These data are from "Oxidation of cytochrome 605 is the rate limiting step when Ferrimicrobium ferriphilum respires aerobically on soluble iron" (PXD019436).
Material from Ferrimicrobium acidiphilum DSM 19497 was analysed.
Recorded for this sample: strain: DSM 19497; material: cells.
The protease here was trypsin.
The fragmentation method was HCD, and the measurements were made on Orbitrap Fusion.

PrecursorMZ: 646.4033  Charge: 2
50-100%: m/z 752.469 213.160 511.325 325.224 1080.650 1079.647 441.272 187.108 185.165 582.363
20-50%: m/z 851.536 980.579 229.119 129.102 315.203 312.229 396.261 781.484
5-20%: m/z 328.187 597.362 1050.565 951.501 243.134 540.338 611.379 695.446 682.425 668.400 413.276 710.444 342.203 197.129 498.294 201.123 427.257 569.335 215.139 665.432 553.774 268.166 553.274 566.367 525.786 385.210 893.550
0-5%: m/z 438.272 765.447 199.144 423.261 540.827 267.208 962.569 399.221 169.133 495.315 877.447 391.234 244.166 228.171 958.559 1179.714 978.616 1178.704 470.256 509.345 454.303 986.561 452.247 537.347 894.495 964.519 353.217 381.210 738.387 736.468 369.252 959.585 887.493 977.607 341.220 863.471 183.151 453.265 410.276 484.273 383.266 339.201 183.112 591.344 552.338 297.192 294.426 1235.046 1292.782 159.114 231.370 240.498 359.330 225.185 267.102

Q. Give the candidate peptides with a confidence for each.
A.
#1 LVVEVGIAPVKPA, probability 99%

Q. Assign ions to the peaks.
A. PV-CO internal (169.133), a(2) (185.165), y(2) (187.108), PV internal (197.129), VV internal (199.144), VE-CO internal (201.123), b(2) (213.160), VK internal (228.171), VE internal (229.119), APV internal (268.166), y(3)-H2O (297.192), b(3) (312.229), y(3) (315.203), PVK internal (325.224), VVE internal (328.187), GIAP internal (339.201), VGIA internal (341.220), VEVG internal (385.210), y(4)-H2O (396.261), EVGI internal (399.221), a(4) (413.276), b(4)-H2O (423.261), VVEV internal (427.257), b(4) (441.272), y(5) (511.325), b(5) (540.338), y(6) (582.363), b(6) (597.362), y(7) (695.446), b(7) (710.444), y(8) (752.469), b(8) (781.484), y(9) (851.536), y(10)-H2O (962.569), b(10) (977.607), y(10) (980.579), y(11) (1079.647), y(11) iso1 (1080.650)

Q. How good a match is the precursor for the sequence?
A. The computed m/z is 646.4028; the error is therefore +0.7 ppm.

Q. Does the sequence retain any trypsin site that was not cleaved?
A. The peptide contains none.

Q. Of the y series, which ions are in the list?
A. y2, y3, y5, y6, y7, y8, y9, y10 and y11.